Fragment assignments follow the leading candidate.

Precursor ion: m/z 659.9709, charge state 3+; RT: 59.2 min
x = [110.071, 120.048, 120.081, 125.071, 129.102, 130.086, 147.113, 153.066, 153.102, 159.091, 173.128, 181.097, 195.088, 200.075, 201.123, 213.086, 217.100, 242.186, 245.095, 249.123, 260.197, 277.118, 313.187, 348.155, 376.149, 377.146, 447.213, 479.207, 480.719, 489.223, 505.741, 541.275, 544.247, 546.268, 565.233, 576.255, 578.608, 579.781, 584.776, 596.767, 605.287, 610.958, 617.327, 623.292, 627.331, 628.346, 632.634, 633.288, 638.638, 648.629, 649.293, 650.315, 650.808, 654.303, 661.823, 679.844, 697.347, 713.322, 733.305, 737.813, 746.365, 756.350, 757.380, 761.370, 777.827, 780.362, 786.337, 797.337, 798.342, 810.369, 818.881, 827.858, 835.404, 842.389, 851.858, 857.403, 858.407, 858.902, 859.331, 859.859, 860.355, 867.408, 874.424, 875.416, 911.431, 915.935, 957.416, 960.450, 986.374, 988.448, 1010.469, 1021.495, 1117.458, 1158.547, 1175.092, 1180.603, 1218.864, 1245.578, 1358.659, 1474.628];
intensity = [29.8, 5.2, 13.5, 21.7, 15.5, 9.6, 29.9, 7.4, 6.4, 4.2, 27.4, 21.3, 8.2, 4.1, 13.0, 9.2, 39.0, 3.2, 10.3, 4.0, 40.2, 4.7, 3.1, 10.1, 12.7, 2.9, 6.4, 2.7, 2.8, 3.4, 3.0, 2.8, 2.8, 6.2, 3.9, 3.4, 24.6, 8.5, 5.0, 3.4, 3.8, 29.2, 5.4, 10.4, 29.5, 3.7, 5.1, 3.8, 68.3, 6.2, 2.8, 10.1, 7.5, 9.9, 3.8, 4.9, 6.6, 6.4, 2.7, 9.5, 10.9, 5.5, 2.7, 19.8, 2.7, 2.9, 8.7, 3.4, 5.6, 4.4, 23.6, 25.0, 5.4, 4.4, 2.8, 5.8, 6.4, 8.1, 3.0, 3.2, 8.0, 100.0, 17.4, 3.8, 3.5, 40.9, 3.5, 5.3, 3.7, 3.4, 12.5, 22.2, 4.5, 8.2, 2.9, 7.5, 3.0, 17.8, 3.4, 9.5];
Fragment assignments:
147.113  y(1)
260.197  y(2)
617.327  y(5)
746.365  y(6)
874.424  y(7)
1021.495  y(8)
1158.547  y(9)
579.781  y(9)^2+
1245.578  y(10)
623.292  y(10)^2+
1358.659  y(11)
679.844  y(11)^2+
761.370  y(12)^2+
818.881  y(13)^2+
867.408  y(14)^2+
578.608  y(14)^3+
915.935  y(15)^2+
610.958  y(15)^3+
245.095  b(2)
957.416  b(8)
479.207  b(8)^2+
859.859  b(14)^2+
129.102  y(1)-18
130.086  y(1)-17
242.186  y(2)-18
857.403  y(7)-17
810.369  y(13)-17^2+
858.407  y(14)-18^2+
858.902  y(14)-17^2+
181.097  b(2)-64
756.350  b(7)-64
120.048  a(1)
217.100  a(2)
638.638  precursor-64^3+
654.303  precursor-17^3+
173.128  internal IS-28
201.123  internal IS
213.086  internal PD
376.149  internal PDY
713.322  internal PDYISH
110.071  Imm-H
120.081  Imm-F
Best hit: M(ox)PPDYISHFQEQNDLK
Match probability: 0.99
Calculated monoisotopic mass: 1976.8938 Da
From protein: Inositol polyphosphate 4-phosphatase type II (INPP4B, O15327)
Species: Homo sapiens
Neutral mass: 1976.891 Da
Residues whose order the peaks leave open: Q12-D14

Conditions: Sample species: Homo sapiens. Digestion of the proteins employed trypsin. Fragmentation was done with HCD.